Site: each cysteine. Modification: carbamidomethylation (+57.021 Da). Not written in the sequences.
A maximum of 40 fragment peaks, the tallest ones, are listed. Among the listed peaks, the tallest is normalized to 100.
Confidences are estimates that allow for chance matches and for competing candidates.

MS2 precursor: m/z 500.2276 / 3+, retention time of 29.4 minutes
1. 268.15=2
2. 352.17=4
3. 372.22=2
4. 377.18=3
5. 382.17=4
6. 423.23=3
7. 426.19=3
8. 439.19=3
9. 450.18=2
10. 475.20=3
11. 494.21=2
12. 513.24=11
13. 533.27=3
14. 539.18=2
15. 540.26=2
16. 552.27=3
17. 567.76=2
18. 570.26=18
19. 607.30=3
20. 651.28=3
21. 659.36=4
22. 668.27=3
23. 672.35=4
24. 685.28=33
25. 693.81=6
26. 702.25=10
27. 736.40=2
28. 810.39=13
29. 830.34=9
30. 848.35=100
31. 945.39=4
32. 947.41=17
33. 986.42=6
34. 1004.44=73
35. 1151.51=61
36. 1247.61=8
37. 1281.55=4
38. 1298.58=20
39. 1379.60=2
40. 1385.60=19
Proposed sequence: LSFFGVYDGHGGDK (confidence 99%)
Mods: none | Elemental formula: C69H95N17O21 | Calculated mass: 1497.6888 Da | Error: -18.6 ppm | Share of listed intensity explained: 80% | Bonds covered: 9 of 13 | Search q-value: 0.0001 | Protein match: Protein phosphatase 2C homolog 2 (PDIGIT_LOCUS11395, A0A9W4XNR0) | Position in protein: 61-74 | Taxon: Periconia digitata | Neutral mass: 1497.661 Da | Residues whose order the peaks leave open: H10-K14
Ion assignments: 382.17 -> SFF internal | 439.19 -> SFFG internal | 494.21 -> y10-NH3++ | 513.24 -> y5 | 570.26 -> y6 | 685.28 -> y7 | 830.34 -> y8-H2O | 848.35 -> y8 | 947.41 -> y9 | 986.42 -> y10-H2O | 1004.44 -> y10 | 1151.51 -> y11 | 1281.55 -> y12-NH3 | 1298.58 -> y12 | 1385.60 -> y13

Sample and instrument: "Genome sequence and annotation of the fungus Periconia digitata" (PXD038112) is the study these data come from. Species: Periconia digitata. Recorded for this sample: strain: Y3 (CNCM I-4278); material: mycelium. The digesting enzyme was trypsin. The instrument in this experiment was timsTOF Pro.